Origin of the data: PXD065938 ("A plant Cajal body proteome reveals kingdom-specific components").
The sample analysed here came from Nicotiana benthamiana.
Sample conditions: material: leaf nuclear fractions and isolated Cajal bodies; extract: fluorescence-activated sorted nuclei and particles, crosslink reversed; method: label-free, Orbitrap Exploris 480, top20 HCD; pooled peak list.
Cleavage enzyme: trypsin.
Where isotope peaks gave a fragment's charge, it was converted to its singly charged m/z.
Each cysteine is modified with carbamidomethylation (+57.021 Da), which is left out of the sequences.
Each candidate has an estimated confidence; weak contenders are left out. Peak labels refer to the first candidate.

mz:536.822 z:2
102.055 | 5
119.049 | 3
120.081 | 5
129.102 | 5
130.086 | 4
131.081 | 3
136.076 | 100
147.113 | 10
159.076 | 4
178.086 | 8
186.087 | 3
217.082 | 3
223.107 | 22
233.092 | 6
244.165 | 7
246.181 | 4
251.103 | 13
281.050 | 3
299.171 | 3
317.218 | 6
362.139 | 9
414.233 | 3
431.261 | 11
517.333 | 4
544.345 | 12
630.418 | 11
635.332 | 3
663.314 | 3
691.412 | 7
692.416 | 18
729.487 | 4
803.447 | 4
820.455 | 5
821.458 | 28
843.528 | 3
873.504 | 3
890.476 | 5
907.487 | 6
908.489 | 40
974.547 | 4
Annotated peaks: 129.102 (y1-H2O), 130.086 (y1-NH3), 131.081 (a2), 147.113 (y1), 159.076 (b2), 317.218 (y3), 517.333 (y5), 630.418 (y6), 729.487 (y7), 843.528 (y8)
Possible peptides:
  ASANVISIVAK (good)
PTMs: none | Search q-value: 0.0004 | Measured neutral mass: 1071.629 Da | Residues the ladder does not order: A1-S2, S7-I8, V9-A10